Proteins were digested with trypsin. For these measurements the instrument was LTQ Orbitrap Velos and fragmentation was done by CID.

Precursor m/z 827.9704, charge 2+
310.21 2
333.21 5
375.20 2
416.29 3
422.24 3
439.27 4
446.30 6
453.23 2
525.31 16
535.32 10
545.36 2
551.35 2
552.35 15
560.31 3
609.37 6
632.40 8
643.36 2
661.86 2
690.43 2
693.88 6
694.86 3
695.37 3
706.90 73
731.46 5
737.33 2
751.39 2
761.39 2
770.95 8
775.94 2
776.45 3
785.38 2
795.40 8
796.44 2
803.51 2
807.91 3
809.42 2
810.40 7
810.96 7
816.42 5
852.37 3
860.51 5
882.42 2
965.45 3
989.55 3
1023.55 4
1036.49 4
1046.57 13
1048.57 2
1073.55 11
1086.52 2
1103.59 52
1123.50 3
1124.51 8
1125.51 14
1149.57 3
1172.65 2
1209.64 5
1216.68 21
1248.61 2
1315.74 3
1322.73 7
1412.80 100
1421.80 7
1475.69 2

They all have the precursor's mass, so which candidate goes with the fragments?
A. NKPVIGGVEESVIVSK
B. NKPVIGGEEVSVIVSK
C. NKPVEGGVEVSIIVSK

Choice B (NKPVIGGEEVSVIVSK).

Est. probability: 99%
Peak labels: y3+ (333.21); y4+ (446.30); y5+ (545.36); y6+ (632.40); y7+ (731.46); y8+ (860.51); y9+ (989.55); y10+ (1046.57); y11+ (1103.59); y12+ (1216.68); y13+ (1315.74); y14+ (1412.80); y14++ (706.90); y15++ (770.95); b4+ (439.27); b5+ (552.35); b6+ (609.37); b10+ (1023.55); b12+ (1209.64); b13+ (1322.73); b13++ (661.86); b14+ (1421.80); b4-NH3+ (422.24); b5-NH3+ (535.32); int(PVI) (310.21)